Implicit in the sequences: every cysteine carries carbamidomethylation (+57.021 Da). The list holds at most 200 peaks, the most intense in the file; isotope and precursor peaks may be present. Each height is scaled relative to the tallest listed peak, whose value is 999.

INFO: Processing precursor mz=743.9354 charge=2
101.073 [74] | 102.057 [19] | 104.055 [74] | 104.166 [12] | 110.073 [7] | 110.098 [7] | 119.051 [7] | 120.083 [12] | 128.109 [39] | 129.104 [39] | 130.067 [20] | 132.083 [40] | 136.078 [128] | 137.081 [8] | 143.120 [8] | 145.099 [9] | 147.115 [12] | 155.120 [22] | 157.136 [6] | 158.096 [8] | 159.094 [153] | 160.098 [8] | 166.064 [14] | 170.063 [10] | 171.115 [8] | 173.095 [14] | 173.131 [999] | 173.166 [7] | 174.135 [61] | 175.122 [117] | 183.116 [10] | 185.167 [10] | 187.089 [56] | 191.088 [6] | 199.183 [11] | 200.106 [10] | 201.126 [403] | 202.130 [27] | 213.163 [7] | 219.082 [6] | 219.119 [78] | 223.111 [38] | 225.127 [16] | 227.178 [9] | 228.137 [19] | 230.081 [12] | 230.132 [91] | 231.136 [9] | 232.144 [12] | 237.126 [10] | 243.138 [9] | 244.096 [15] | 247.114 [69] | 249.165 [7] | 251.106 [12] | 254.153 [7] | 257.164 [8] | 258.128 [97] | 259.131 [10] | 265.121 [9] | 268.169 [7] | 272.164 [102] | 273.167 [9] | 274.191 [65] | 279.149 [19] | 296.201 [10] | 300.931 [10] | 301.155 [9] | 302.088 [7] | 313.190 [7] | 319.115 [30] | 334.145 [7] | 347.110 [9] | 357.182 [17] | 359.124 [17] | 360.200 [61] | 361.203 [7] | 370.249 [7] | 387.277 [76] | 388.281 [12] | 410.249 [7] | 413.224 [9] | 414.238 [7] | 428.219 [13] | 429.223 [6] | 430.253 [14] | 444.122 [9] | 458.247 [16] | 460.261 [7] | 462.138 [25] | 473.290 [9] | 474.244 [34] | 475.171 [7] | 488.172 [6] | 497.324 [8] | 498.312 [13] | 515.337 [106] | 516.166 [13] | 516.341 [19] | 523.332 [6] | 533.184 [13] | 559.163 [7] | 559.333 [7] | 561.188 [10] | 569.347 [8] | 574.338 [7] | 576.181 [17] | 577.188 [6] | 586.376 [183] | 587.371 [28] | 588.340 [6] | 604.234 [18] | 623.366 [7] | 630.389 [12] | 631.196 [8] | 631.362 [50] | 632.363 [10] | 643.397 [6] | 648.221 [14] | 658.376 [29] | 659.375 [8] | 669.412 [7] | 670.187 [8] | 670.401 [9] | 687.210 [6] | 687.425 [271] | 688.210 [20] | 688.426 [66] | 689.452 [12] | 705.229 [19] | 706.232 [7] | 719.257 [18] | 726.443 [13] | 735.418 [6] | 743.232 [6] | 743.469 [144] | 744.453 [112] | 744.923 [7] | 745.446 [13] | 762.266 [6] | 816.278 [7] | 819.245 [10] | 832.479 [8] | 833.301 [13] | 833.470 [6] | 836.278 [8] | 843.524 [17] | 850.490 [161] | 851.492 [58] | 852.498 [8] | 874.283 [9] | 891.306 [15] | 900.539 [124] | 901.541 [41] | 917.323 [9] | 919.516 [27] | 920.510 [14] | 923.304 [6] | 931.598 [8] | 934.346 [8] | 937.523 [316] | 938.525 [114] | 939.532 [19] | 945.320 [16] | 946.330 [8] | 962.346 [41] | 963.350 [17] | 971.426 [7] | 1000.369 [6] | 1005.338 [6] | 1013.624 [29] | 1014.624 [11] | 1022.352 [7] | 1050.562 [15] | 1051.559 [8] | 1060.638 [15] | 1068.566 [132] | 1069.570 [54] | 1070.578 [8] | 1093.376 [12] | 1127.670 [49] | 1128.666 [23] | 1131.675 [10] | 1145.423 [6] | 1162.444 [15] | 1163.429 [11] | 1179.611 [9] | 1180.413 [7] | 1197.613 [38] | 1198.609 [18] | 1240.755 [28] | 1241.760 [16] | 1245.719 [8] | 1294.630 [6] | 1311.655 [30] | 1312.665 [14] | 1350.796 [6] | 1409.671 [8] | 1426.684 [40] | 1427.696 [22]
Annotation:
175.122: y1 +R
232.144: y2 +G
473.290: y5 +GAI
574.338: y6 +T
631.362: y7 +G
843.524: y9 +VI
900.539: y10 +G
1013.624: y11 +I
1127.670: y12 +N
1240.755: y13 +L
247.114: b2 +M(+15.99)V
360.200: b3 +L
474.244: b4 +N
158.096: y1-NH3
726.443: y8-H2O
498.312: y11-H2O^2
183.116: b2-CH4SO
296.201: b3-CH4SO
410.249: b4-CH4SO
523.332: b5-CH4SO
219.119: a2
735.418: precursor-NH3^2
104.055: imm(M)
361.203: b3 iso1
632.363: y7 iso1
901.541: y10 iso1
1014.624: y11 iso1
1128.666: y12 iso1
1241.760: y13 iso1
Proposed sequence: M(+15.99)VLNIGVIGTGAIGR [90%]
Mass error: +15.1 ppm; Bond coverage: 10 of 14; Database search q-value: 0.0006; Taxon: Brochothrix thermosphacta; Precursor neutral mass: 1485.856 Da; Residues whose order the peaks leave open: M1-V2, V7-I8, G11-I13

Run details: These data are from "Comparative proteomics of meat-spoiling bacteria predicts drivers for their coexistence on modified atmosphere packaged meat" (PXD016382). Conditions of this sample: material: bacterial cells; medium: meat simulation medium; time: exponential growth phase. Proteins were proteolysed with trypsin. Run on Q Exactive HF-X, fragmented with HCD.